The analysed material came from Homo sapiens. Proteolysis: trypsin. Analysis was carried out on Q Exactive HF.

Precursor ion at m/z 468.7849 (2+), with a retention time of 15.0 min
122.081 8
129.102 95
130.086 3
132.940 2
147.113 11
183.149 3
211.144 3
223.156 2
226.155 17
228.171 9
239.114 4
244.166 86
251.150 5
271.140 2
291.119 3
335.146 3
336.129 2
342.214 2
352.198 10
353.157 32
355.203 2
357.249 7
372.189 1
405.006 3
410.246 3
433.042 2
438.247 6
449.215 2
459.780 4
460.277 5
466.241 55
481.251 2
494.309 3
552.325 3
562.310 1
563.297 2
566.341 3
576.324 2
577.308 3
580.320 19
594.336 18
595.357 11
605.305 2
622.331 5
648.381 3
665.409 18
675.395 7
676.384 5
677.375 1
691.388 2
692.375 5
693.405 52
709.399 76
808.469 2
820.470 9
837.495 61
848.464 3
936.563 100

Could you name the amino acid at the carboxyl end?
Lysine, symbol K.

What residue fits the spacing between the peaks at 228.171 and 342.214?
It works out to 114.043, which fits asparagine (N) (residue mass 114.043).

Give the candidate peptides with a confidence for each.
VKNTHIPK [0.99]

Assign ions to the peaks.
{"129.102": "y1-H2O", "130.086": "y1-NH3", "147.113": "y1", "211.144": "b2-NH3", "223.156": "internal HI-CO", "226.155": "y2-H2O", "228.171": "b2", "239.114": "internal TH", "244.166": "y2", "251.150": "internal HI", "335.146": "internal NTH-H2O", "342.214": "b3", "352.198": "internal THI", "353.157": "internal NTH", "355.203": "y6++", "357.249": "y3", "410.246": "y7-H2O++", "459.780": "p-H2O++", "466.241": "internal NTHI", "481.251": "internal KNTH", "494.309": "y4", "552.325": "a5", "562.310": "b5-H2O", "563.297": "b5-NH3", "580.320": "b5", "595.357": "y5", "665.409": "a6", "675.395": "b6-H2O", "676.384": "b6-NH3", "691.388": "y6-H2O", "692.375": "y6-NH3", "693.405": "b6", "709.399": "y6", "820.470": "y7-NH3", "837.495": "y7", "936.563": "p"}

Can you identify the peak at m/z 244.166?
Ion: y2. m/z: 244.166. Corresponds to the last 2 residues (PK), charge 1+.

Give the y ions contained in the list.
y1, y2, y3, y4, y5, y6 and y7.

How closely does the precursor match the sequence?
Error in ppm: 0.0 (calculated m/z 468.7849).

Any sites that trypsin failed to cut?
Total missed: 1 (after K2).